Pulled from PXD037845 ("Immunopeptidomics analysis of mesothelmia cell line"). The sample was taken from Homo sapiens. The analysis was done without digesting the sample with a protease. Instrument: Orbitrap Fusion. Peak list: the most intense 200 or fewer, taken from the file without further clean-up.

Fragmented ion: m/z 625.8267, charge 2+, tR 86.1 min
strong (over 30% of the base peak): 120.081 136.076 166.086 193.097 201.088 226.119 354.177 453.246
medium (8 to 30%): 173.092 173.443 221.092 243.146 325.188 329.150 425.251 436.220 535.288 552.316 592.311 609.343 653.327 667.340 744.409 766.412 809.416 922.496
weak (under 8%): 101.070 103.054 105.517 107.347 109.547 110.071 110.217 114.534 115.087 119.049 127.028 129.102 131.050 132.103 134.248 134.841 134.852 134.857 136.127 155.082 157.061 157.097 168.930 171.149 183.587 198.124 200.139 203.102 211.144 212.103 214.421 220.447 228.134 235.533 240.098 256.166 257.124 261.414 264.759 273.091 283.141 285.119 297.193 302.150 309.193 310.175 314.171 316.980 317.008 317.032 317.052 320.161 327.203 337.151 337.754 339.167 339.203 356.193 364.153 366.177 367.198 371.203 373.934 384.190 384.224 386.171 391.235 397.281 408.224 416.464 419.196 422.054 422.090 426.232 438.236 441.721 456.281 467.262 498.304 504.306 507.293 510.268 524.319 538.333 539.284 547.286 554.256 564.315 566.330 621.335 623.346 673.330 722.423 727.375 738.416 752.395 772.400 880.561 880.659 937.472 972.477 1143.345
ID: AEIPQQVVGYF
ID confidence: confident, 99%
PTMs: none
Formula: C59H87N13O17
Mass error: +3.6 ppm
Share of listed intensity explained: 56%
Cleavages seen: 8 of 10
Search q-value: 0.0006
Source protein: Copine-3 (CPNE3, O75131)
Protein positions: 509-519
Species: Homo sapiens
Residues whose order the peaks leave open: A1-E2, P4-Q5
What each peak is: 166.086 -> y1 +F, 329.150 -> y2 +Y, 386.171 -> y3 +G, 937.472 -> y8, 201.088 -> b2 +AE, 314.171 -> b3 +I, 539.284 -> b5 +PQ, 667.340 -> b6 +Q, 766.412 -> b7 +V, 922.496 -> b9 +VG, 173.092 -> a2, 738.416 -> a7, 256.166 -> internal VVG, 320.161 -> internal VGY, 327.203 -> internal QVV, 339.203 -> internal IPQ, 354.177 -> internal PQQ, 356.193 -> internal QQV, 384.224 -> internal QVVG, 453.246 -> internal PQQV, 467.262 -> internal IPQQ, 552.316 -> internal PQQVV, 101.070 -> immonium Q, 120.081 -> immonium F, 136.076 -> immonium Y